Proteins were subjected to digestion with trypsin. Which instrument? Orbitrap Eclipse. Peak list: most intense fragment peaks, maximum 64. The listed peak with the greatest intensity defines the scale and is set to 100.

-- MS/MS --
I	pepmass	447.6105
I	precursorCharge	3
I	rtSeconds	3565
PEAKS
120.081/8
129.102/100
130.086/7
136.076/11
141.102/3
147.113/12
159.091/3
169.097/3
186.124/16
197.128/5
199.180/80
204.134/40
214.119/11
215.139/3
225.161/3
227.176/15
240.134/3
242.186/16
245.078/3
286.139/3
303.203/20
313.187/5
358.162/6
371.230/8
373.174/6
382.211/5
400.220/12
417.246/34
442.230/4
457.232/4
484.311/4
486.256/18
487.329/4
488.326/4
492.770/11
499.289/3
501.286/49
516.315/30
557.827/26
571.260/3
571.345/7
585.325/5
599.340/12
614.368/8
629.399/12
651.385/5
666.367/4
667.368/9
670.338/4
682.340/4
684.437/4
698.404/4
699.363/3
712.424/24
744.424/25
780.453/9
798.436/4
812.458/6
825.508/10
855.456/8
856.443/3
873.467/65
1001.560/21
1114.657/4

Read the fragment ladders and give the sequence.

At charge 3+, a precursor m/z of 447.6105 gives a neutral mass of 1339.810 Da.

y-ion ladder, read starting at the C-terminus, from H2O plus a proton (19.018):
y1 147.113: +128.095 = K
y2 204.134: +57.021 = G
y3 303.203: +99.069 = V
y4 417.246: +114.043 = N
y5 516.315: +99.069 = V
y6 629.399: +113.084 = L/I
y7 744.424: +115.025 = D
y8 873.467: +129.043 = E
y9 1001.560: +128.093 = K
y10 1114.657: +113.097 = L/I
MH+ - last y ion: 226.16 = tentatively L/I + L/I

b-ion series, N-terminus onward, starting at 1.007 (a proton):
b2 227.176: +226.169 = tentatively L/I + L/I
b? 712.424: +485.248 = a gap that this step does not resolve
b? 825.508: +113.084 = L/I

Partial sequence: <226.169>LKEDLVNVGK. Leu and Ile weigh the same, so both are written L.

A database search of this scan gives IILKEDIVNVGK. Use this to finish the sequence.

The gap of 226.169 is II, calculated 226.168.
Total: 1339.808 Da calculated, 1339.810 Da from the precursor.

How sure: 0.99
Fragment ions:
| m/z | ion |
|---|---|
| 129.102 | y1-H2O |
| 199.180 | a2 |
| 873.467 | y8 |
| 501.286 | y9++ |
| 204.134 | y2 |
| 417.246 | y4 |
| 516.315 | y5 |
| 557.827 | y10++ |
| 744.424 | y7 |
| 712.424 | b6 |
| 1001.560 | y9 |
| 303.203 | y3 |
| 486.256 | internal LKED |
| 242.186 | internal LK |
| 186.124 | y2-H2O |
| 227.176 | b2 |
| 147.113 | y1 |
| 629.399 | y6 |
| 400.220 | y4-NH3 |
| 214.119 | internal VN |
| 492.770 | y9-NH3++ |
| 825.508 | b7 |
| 614.368 | y11++ |
| 371.230 | internal LKE |
| 855.456 | y8-H2O |
| 130.086 | y1-NH3 |
| 358.162 | internal EDI |
| 373.174 | internal KED |
| 313.187 | internal VNV |
| 457.232 | internal EDIV |
| 442.230 | internal DIVN |
| 484.311 | internal ILKE |
| 1114.657 | y10 |
| 499.289 | y5-NH3 |
| 856.443 | y8-NH3 |
| 245.078 | internal ED |